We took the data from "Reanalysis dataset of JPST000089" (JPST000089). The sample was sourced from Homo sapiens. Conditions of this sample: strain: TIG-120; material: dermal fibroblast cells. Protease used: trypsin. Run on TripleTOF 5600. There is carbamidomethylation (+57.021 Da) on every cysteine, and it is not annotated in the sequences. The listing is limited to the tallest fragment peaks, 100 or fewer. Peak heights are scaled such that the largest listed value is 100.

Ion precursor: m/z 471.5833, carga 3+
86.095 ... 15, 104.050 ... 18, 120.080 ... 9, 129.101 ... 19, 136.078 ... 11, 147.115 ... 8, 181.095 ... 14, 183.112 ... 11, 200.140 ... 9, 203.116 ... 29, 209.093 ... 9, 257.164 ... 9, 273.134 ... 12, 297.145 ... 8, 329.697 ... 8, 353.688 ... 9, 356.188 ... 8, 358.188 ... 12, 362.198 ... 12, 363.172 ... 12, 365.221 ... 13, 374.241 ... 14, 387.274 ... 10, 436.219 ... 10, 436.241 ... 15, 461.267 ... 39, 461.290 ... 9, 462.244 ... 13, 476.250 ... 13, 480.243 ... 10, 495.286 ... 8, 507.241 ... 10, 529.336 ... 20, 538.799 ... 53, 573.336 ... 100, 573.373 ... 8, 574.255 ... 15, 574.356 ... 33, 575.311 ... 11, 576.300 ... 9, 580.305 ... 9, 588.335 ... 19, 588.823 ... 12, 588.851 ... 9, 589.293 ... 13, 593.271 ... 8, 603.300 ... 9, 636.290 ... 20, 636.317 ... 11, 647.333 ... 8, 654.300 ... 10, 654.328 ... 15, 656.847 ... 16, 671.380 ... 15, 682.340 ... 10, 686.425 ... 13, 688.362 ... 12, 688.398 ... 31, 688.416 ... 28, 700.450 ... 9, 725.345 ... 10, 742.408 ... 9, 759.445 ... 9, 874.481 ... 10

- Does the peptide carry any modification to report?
  No.

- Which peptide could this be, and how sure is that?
  1) EPALNEANLSNLK, secure, 99%

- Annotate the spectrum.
  imm L/I at 86.095, y1-H2O at 129.101, y1 at 147.115, b2-H2O at 209.093, y3 at 374.241, y4 at 461.267, y5 at 574.356, b6-H2O at 636.290, b6 at 654.300, y6-NH3 at 671.380, y6 at 688.398, b7 at 725.345, y7-NH3 at 742.408, y7 at 759.445